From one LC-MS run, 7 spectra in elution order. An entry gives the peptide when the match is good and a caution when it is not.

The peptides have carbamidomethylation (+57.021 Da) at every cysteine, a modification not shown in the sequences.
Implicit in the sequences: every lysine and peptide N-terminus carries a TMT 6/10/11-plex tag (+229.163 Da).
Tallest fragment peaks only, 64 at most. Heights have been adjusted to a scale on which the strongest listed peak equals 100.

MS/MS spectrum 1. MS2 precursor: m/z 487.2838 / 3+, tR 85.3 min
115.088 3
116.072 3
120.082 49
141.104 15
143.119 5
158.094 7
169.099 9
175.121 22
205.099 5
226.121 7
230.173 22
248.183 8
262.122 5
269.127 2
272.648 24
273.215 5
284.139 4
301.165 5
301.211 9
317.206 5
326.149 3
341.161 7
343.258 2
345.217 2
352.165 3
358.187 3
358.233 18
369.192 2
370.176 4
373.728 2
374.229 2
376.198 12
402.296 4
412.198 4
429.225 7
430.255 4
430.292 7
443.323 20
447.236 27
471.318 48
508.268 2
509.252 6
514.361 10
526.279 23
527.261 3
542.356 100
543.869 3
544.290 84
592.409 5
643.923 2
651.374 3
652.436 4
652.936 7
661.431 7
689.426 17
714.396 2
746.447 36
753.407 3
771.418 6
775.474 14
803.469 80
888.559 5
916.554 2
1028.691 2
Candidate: no reliable match
Precursor neutral mass: 1458.830 Da

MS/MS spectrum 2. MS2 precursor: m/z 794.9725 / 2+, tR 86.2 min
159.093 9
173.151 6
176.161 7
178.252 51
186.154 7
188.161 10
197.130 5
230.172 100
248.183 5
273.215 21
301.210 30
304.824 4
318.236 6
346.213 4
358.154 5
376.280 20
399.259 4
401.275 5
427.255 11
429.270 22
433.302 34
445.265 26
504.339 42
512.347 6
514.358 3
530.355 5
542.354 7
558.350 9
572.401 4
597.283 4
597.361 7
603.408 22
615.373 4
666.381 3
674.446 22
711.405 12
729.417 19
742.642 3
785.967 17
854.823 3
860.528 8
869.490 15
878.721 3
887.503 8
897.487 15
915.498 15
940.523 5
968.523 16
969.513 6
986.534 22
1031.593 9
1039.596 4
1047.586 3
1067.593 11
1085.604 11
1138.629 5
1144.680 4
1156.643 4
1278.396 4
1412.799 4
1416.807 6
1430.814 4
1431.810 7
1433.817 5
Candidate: none found
Precursor neutral mass: 1587.930 Da

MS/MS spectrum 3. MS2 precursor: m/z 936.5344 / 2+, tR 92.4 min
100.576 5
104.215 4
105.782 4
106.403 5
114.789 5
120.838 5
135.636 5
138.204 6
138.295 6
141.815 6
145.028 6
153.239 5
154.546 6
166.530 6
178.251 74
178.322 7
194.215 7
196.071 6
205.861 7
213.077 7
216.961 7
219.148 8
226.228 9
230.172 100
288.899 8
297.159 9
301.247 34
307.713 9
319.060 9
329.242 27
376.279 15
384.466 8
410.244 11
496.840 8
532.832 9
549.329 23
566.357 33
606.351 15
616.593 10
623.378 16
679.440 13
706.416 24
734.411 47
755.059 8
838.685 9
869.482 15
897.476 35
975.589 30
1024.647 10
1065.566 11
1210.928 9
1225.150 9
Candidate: VYGGQYPAQIW(+3.99)K [0.90]
PTMs: oxidation to kynurenine on W11
Error: +10.4 ppm
Bonds covered: 9 of 11
Protein match: Penicillin-binding protein 1A (Dhaf_0235, B8G0N4)
Precursor neutral mass: 1871.054 Da
Labelled peaks:
100.576 5 n/a
104.215 4 n/a
105.782 4 n/a
106.403 5 n/a
114.789 5 n/a
120.838 5 n/a
135.636 5 n/a
138.204 6 n/a
138.295 6 n/a
141.815 6 n/a
145.028 6 n/a
153.239 5 n/a
154.546 6 n/a
166.530 6 n/a
178.251 74 n/a
178.322 7 n/a
194.215 7 n/a
196.071 6 n/a
205.861 7 n/a
213.077 7 n/a
216.961 7 n/a
219.148 8 n/a
226.228 9 n/a
230.172 100 cleaved tag
288.899 8 n/a
297.159 9 internal-PAQ
301.247 34 a1
307.713 9 n/a
319.060 9 n/a
329.242 27 b1
376.279 15 y1
384.466 8 n/a
410.244 11 internal-PAQI
496.840 8 n/a
532.832 9 n/a
549.329 23 b3
566.357 33 y2
606.351 15 b4
616.593 10 n/a
623.378 16 n/a
679.440 13 y3
706.416 24 a5
734.411 47 b5
755.059 8 n/a
838.685 9 n/a
869.482 15 a6
897.476 35 b6
975.589 30 y6
1024.647 10 n/a
1065.566 11 b8
1210.928 9 n/a
1225.150 9 n/a

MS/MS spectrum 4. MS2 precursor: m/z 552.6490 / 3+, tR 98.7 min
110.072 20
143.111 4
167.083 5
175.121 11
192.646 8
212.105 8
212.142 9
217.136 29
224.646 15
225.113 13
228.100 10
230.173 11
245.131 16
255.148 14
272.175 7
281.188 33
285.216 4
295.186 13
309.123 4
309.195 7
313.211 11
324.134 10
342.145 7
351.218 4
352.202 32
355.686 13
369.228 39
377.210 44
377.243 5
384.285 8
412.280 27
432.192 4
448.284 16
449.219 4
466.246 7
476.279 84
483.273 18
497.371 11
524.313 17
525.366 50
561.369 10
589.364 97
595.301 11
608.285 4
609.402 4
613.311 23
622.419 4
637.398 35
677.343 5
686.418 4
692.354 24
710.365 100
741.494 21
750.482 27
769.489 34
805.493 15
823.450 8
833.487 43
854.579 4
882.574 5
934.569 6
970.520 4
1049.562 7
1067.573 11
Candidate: M(+15.99)VIPFLP(+15.99)NNPPR [0.35]
Precursor neutral mass: 1654.925 Da
Labelled peaks:
110.072 20 n/a
143.111 4 n/a
167.083 5 n/a
175.121 11 y1
192.646 8 n/a
212.105 8 internal-NP
212.142 9 n/a
217.136 29 internal-PF-CO
224.646 15 n/a
225.113 13 n/a
228.100 10 internal-P(+15.99)N
230.173 11 cleaved tag
245.131 16 internal-PF
255.148 14 y2-NH3
272.175 7 y2
281.188 33 n/a
285.216 4 n/a
295.186 13 n/a
309.123 4 n/a
309.195 7 n/a
313.211 11 n/a
324.134 10 n/a
342.145 7 internal-P(+15.99)NN
351.218 4 y3-H2O
352.202 32 y3-NH3
355.686 13 y6(2+)
369.228 39 y3
377.210 44 b1
377.243 5 n/a
384.285 8 n/a
412.280 27 b2-CH4SO
432.192 4 n/a
448.284 16 a2
449.219 4 n/a
466.246 7 y4-NH3
476.279 84 b2
483.273 18 y4
497.371 11 n/a
524.313 17 n/a
525.366 50 b3-CH4SO
561.369 10 a3
589.364 97 b3
595.301 11 n/a
608.285 4 n/a
609.402 4 n/a
613.311 23 n/a
622.419 4 b4-CH4SO
637.398 35 n/a
677.343 5 n/a
686.418 4 b4
692.354 24 n/a
710.365 100 y6
741.494 21 n/a
750.482 27 n/a
769.489 34 b5-CH4SO
805.493 15 a5
823.450 8 y7
833.487 43 b5
854.579 4 n/a
882.574 5 b6-CH4SO
934.569 6 n/a
970.520 4 y8
1049.562 7 n/a
1067.573 11 y9

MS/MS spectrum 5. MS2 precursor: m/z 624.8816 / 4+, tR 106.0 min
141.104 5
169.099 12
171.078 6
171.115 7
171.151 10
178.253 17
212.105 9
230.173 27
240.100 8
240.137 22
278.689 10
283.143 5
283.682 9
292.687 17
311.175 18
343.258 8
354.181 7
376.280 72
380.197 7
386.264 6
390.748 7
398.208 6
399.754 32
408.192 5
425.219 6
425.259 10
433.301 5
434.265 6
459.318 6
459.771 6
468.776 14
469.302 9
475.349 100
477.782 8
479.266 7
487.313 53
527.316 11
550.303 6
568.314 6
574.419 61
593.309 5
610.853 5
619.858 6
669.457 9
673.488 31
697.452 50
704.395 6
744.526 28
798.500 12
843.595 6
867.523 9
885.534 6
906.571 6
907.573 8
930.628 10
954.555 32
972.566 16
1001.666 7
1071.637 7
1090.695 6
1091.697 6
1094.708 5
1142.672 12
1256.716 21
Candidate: VGTPLTSSVANPAAASVAVVVK [0.99]
PTMs: only the fixed ones
Error: +9.8 ppm
Bonds covered: 17 of 21
Protein match: Putative cell wall binding repeat 2-containing protein (Dhaf_4483, B8FWI6)
Precursor neutral mass: 2495.497 Da
Specificity: one end was not made by the enzyme
Labelled peaks:
141.104 5 internal-PA-CO
169.099 12 internal-PA
171.078 6 n/a
171.115 7 internal-VA
171.151 10 n/a
178.253 17 n/a
212.105 9 internal-NP
230.173 27 cleaved tag
240.100 8 n/a
240.137 22 internal-PAA
278.689 10 n/a
283.143 5 internal-ANP
283.682 9 n/a
292.687 17 n/a
311.175 18 internal-PAAA
343.258 8 n/a
354.181 7 internal-ANPA
376.280 72 y1
380.197 7 n/a
386.264 6 b2
390.748 7 n/a
398.208 6 internal-PAAAS
399.754 32 n/a
408.192 5 n/a
425.219 6 n/a
425.259 10 n/a
433.301 5 n/a
434.265 6 n/a
459.318 6 a3
459.771 6 n/a
468.776 14 n/a
469.302 9 b3-H2O
475.349 100 y2
477.782 8 n/a
479.266 7 n/a
487.313 53 b3
527.316 11 n/a
550.303 6 n/a
568.314 6 n/a
574.419 61 y3
593.309 5 n/a
610.853 5 n/a
619.858 6 n/a
669.457 9 a5
673.488 31 y4
697.452 50 b5
704.395 6 n/a
744.526 28 y5
798.500 12 b6
843.595 6 y6
867.523 9 b7-H2O
885.534 6 b7
906.571 6 n/a
907.573 8 n/a
930.628 10 y7
954.555 32 b8-H2O
972.566 16 b8
1001.666 7 y8
1071.637 7 b9
1090.695 6 n/a
1091.697 6 n/a
1094.708 5 n/a
1142.672 12 b10
1256.716 21 b11

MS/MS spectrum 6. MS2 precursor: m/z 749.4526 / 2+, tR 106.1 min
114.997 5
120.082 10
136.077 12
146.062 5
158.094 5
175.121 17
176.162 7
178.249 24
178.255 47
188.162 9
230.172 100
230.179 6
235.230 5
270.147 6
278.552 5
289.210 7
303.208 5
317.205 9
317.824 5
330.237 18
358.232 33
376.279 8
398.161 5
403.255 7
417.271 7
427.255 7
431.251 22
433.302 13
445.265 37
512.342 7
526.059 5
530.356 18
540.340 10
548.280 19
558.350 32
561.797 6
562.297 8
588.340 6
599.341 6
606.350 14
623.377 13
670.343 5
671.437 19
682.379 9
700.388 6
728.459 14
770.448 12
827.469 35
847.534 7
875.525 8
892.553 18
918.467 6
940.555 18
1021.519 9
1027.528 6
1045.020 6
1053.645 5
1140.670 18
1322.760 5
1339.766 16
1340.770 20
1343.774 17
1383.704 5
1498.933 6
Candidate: QSILGFW(+3.99)GK [0.90]
PTMs: oxidation to kynurenine on W7
Error: +10.0 ppm
Bonds covered: 8 of 8
Protein match: Flagellar M-ring protein (Dhaf_4150, B8FTR6)
Precursor neutral mass: 1496.891 Da
Labelled peaks:
114.997 5 n/a
120.082 10 immonium F
136.077 12 n/a
146.062 5 n/a
158.094 5 n/a
175.121 17 n/a
176.162 7 n/a
178.249 24 n/a
178.255 47 n/a
188.162 9 n/a
230.172 100 cleaved tag
230.179 6 n/a
235.230 5 n/a
270.147 6 n/a
278.552 5 n/a
289.210 7 n/a
303.208 5 n/a
317.205 9 n/a
317.824 5 n/a
330.237 18 a1
358.232 33 b1
376.279 8 y1
398.161 5 n/a
403.255 7 n/a
417.271 7 a2
427.255 7 b2-H2O
431.251 22 n/a
433.302 13 y2
445.265 37 b2
512.342 7 n/a
526.059 5 n/a
530.356 18 a3
540.340 10 b3-H2O
548.280 19 n/a
558.350 32 b3
561.797 6 n/a
562.297 8 n/a
588.340 6 n/a
599.341 6 n/a
606.350 14 y3-NH3
623.377 13 y3
670.343 5 n/a
671.437 19 b4
682.379 9 n/a
700.388 6 n/a
728.459 14 b5
770.448 12 y4
827.469 35 y5
847.534 7 a6
875.525 8 b6
892.553 18 n/a
918.467 6 n/a
940.555 18 y6
1021.519 9 n/a
1027.528 6 n/a
1045.020 6 n/a
1053.645 5 y7
1140.670 18 y8
1322.760 5 n/a
1339.766 16 n/a
1340.770 20 n/a
1343.774 17 n/a
1383.704 5 n/a
1498.933 6 n/a

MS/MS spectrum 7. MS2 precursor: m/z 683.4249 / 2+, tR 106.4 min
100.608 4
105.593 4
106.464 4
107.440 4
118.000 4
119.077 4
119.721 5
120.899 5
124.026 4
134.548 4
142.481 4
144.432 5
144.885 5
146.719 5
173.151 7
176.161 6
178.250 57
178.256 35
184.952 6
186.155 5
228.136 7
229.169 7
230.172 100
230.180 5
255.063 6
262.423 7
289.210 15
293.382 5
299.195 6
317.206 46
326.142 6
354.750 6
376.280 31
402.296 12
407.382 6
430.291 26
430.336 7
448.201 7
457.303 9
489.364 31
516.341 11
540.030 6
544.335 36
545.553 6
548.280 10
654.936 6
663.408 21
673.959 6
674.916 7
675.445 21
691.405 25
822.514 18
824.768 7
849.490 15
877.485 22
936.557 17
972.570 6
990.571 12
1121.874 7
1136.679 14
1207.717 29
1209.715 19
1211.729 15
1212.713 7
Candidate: SINFWLK [0.99]
PTMs: only the fixed ones
Error: +9.5 ppm
Bonds covered: 6 of 6
Protein match: Peptidase U32 (Dhaf_3558, B8FQB5)
Precursor neutral mass: 1364.835 Da
Specificity: one end was not made by the enzyme
Labelled peaks:
100.608 4 n/a
105.593 4 n/a
106.464 4 n/a
107.440 4 n/a
118.000 4 n/a
119.077 4 n/a
119.721 5 n/a
120.899 5 n/a
124.026 4 n/a
134.548 4 n/a
142.481 4 n/a
144.432 5 n/a
144.885 5 n/a
146.719 5 n/a
173.151 7 n/a
176.161 6 n/a
178.250 57 n/a
178.256 35 n/a
184.952 6 n/a
186.155 5 n/a
228.136 7 n/a
229.169 7 n/a
230.172 100 cleaved tag
230.180 5 n/a
255.063 6 n/a
262.423 7 n/a
289.210 15 a1
293.382 5 n/a
299.195 6 n/a
317.206 46 b1
326.142 6 n/a
354.750 6 n/a
376.280 31 y1
402.296 12 a2
407.382 6 n/a
430.291 26 b2
430.336 7 n/a
448.201 7 internal-NFW
457.303 9 n/a
489.364 31 y2
516.341 11 a3
540.030 6 n/a
544.335 36 b3
545.553 6 n/a
548.280 10 n/a
654.936 6 n/a
663.408 21 a4
673.959 6 n/a
674.916 7 parent-NH3(2+)
675.445 21 y3
691.405 25 b4
822.514 18 y4
824.768 7 n/a
849.490 15 a5
877.485 22 b5
936.557 17 y5
972.570 6 n/a
990.571 12 b6
1121.874 7 n/a
1136.679 14 n/a
1207.717 29 n/a
1209.715 19 n/a
1211.729 15 n/a
1212.713 7 n/a

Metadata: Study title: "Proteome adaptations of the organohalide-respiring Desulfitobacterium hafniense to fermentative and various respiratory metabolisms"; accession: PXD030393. This one is from Desulfitobacterium hafniense DCB-2. Peptides were generated by digestion with trypsin. Instrument: Orbitrap Fusion Lumos; fragmentation: HCD.